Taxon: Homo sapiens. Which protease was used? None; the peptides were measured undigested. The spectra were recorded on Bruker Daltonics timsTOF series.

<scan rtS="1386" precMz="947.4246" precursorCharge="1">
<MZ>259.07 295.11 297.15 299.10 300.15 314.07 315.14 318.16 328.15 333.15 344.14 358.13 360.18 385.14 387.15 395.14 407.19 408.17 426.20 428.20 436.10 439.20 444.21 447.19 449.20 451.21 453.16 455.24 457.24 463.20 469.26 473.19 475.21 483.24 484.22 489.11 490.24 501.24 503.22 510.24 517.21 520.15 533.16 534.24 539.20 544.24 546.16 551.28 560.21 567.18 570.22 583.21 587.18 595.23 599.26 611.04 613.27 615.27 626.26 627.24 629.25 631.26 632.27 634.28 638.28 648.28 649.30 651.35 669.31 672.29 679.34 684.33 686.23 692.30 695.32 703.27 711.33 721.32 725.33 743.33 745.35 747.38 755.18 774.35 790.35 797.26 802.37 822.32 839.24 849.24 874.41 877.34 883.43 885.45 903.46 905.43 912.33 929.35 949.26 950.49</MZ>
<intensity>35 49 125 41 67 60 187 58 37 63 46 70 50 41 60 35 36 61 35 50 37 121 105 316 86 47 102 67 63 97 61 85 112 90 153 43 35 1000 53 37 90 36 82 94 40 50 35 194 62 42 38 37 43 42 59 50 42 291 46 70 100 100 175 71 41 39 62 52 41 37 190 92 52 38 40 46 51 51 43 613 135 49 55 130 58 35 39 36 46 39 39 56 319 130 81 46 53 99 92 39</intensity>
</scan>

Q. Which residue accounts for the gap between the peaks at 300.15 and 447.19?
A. The distance between the peaks is 147.04, which fits the residue mass of methionine (M) with oxidation, 147.04.

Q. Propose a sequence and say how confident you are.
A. AEVM(+15.99)PAQW (0.99)

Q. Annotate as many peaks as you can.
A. 297.15 (internal PAQ) | 300.15 (b3) | 315.14 (y2-H2O) | 447.19 (b4) | 501.24 (y4) | 551.28 (b6-CH4SO) | 615.27 (b6) | 648.28 (y5) | 679.34 (b7-CH4SO) | 725.33 (b7-H2O) | 743.33 (b7)

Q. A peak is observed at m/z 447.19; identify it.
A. m/z 447.19 is assigned as b4, that is, the first 4 residues (AEVM), charge 1+.

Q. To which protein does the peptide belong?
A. Glutamine synthetase (GLUL, P15104), residues 195 to 202.

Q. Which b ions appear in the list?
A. b3, b4, b6 and b7.

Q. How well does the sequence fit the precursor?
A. Calc. m/z 947.4291, error -4.8 ppm.